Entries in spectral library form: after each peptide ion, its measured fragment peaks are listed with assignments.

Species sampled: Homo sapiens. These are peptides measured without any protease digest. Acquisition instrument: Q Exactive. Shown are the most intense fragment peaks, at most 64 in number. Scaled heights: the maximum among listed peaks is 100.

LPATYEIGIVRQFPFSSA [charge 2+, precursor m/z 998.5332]
169.10 5 PA internal
183.15 6 a2+
211.14 10 b2+
217.13 3 FP-CO internal
245.13 6 FP internal
252.13 4 PAT-H2O internal
264.12 2 y3+
270.14 9 PAT internal
282.18 8 b3+
332.16 5 PFS internal
365.22 4 b4-H2O+
383.23 8 b4+
394.16 2 TYE internal
415.20 3
419.19 2 PFSS internal
433.21 5 PATY internal
479.25 2
500.29 2
508.24 29 y5+
518.30 5 a5+
528.28 3 b5-H2O+
544.24 2
546.29 2 b5+
562.25 13 PATYE internal
647.34 7
655.31 6 y6+
657.32 5 b6-H2O+
675.33 26 b6+
732.35 3
744.91 3 b13++
760.42 4 a7+
770.41 2 b7-H2O+
788.42 7 b7+
810.43 3
845.44 8 b8+
939.47 17 y8+
945.52 3
958.53 3 b9+
980.51 4
981.03 2
989.53 6 p-H2O++
1038.53 28 y9+
1058.59 2
1151.62 7 y10+
1152.64 5
1208.64 100 y11+
1213.69 5 b11+
1313.77 2
1321.73 54 y12+
1341.75 4 b12+
1375.73 7
1433.73 2 y13-NH3+
1450.77 50 y13+
1460.83 15 a13+
1488.82 47 b13+
1490.82 9
1613.83 20 y14+
1714.87 15 y15+
1732.92 3
1785.91 35 y16+
1864.96 8 y17-H2O+
1881.96 3
1882.96 12 y17+
1996.06 33 p+
Confidence in the match: 99%

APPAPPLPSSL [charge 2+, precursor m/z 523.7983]
120.08 24
129.10 13
132.10 23 y1+
136.08 6
141.10 22 a2+
157.10 7 PS-CO internal
166.09 7
169.10 22 b2+
173.13 7
183.15 7 PL-CO internal
185.09 19 PS internal
201.12 12 y2-H2O+
211.14 7 PL internal
219.13 36 y2+
223.11 7
254.11 14 PSS-H2O internal
266.15 23 b3+
272.12 5 PSS internal
301.06 12
306.17 7 y3+
308.20 31 PPL internal
333.16 8
337.19 26 b4+
379.23 11 APPL internal
385.21 9 y4-H2O+
388.23 8
402.23 6
403.22 61 y4+
431.17 5
434.24 9 b5+
466.75 6
467.77 11
474.27 5
476.28 10 PAPPL internal
492.28 9 PPLPS internal
573.34 23 PPAPPL internal
616.38 39 a7+
644.38 100 b7+
674.39 5
692.40 9 y7-H2O+
710.41 59 y7+
718.42 11
734.39 6
768.42 6
789.46 6
800.46 5 a9+
803.45 6
810.45 9 b9-H2O+
811.48 5
817.46 23
817.53 6
828.47 16 b9+
830.45 5
837.49 5
860.49 5 y9-H2O+
887.51 6
889.32 11
915.49 9 b10+
916.51 11
932.36 19
932.49 6
1002.41 18
1045.45 24
1045.59 14
Confidence in the match: 99%

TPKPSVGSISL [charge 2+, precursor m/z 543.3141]
129.10 3
132.10 19 y1+
171.11 3 a2+
173.13 15
199.11 3 b2+
201.12 13 y2-H2O+
219.13 70 y2+
226.15 5 PK internal
263.11 2
288.15 2 SIS internal
327.20 6 b3+
332.22 2 y3+
341.18 2 PSVG internal
345.18 2 GSIS internal
410.21 2
427.24 2
428.21 2 PSVGS internal
509.31 2 PKPSV internal
511.29 2
523.29 5
534.30 2 p-H2O++
538.30 2
541.30 4 PSVGSI internal
556.31 5
566.33 2 PKPSVG internal
584.34 2
592.34 2 b6-H2O+
610.36 12 b6+
615.32 2
628.33 2
649.37 2 b7-H2O+
651.38 4
667.38 11 b7+
669.39 10
708.40 4
709.39 2
718.39 3
726.41 7 a8+
736.40 60 b8-H2O+
738.41 3
754.41 100 b8+
759.43 3 y8+
766.44 3
795.47 2
821.49 11
823.44 4
824.48 3
831.48 2
839.50 17 a9+
841.44 5
849.48 28 b9-H2O+
867.49 61 b9+
887.52 3 y9+
900.52 2
910.51 3
918.51 4
926.53 3 a10+
936.51 17 b10-H2O+
953.52 2
954.52 28 b10+
984.57 4 y10+
1086.68 19
1341.73 2
1439.78 4
Confidence in the match: 99%

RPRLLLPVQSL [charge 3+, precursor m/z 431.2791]
120.08 2
130.05 2
132.10 15 y1+
133.09 2
135.08 1
155.12 1
166.09 1
167.06 1
173.13 5
177.03 1
201.12 3 y2-H2O+
208.95 10
210.95 5
219.13 20 y2+
266.15 2
312.16 2
318.72 2 b5++
318.92 1
320.92 3
329.18 2 y3-H2O+
344.98 6
359.03 4
361.03 18
399.67 1
401.79 1
404.27 1
410.60 1
413.08 14
415.04 3
419.60 2
424.29 2
444.75 3
465.33 2
472.83 1
482.34 1
490.73 1
528.34 1 b9-H2O++
528.84 2 b9-NH3++
532.77 2
559.77 2
563.85 1
572.36 4
654.39 1
721.52 6 a6+
723.41 1
732.49 5 b6-NH3+
749.51 52 b6+
753.34 2
791.44 1
846.57 31 b7+
888.49 2
917.62 53
928.61 2 b8-NH3+
945.64 100 b8+
947.63 1
962.66 16
967.46 2
1029.69 2
1045.70 31 a9+
1073.69 85 b9+
1115.70 15
1132.73 19 a10+
1142.71 15 b10-H2O+
1160.72 16 b10+
Confidence in the match: 99%

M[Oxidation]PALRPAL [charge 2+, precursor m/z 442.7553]
131.08 2
132.10 9 y1+
141.10 1
153.10 1
169.10 2
181.10 6 b2-CH4SO+
200.07 2
209.09 5
215.14 2
216.12 2
228.07 1
229.15 1
233.15 3
245.10 4 b2+
252.13 1 b3-CH4SO+
253.17 1
273.12 1
292.17 2
300.19 5 y3+
316.13 3 b3+
329.18 1
334.73 2
335.23 3
345.21 1
349.15 2
367.16 4
369.18 1
375.24 2
386.21 2
387.19 1
420.23 2
429.74 1
433.19 2
438.28 1 y4-H2O+
448.21 2
456.29 7 y4+
465.25 2
476.26 6
485.28 2
504.29 1
522.27 2
569.38 16 y5+
616.36 2
636.31 5
640.41 27 y6+
643.34 2
644.35 9
650.40 11
652.42 1
654.32 2
672.38 1
699.41 1
707.42 12
719.35 1
737.36 3
737.47 48 y7+
744.41 1
747.45 10
755.37 1
802.49 7
820.50 100
849.46 6
866.49 10
884.51 8
Confidence in the match: 99%

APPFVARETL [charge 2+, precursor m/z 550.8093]
120.08 1
132.10 1 y1+
141.10 15 a2+
169.10 11 b2+
183.15 1
211.14 1
217.13 2
245.13 2
451.28 1
485.27 1 b9++
488.31 2
518.29 1 y4+
522.31 1
542.29 1 p-NH3++
553.35 2
589.33 5 y5+
688.40 8 y6+
706.37 3
744.40 1
769.42 3
801.42 2
819.45 7
835.47 11 y7+
840.49 1
856.45 2
868.48 3 b8+
890.50 6
891.48 2
915.49 2 y8-NH3+
932.52 100 y8+
987.54 16
1003.61 20
1021.62 5
1029.56 41 y9+
1101.59 14
Confidence in the match: 99%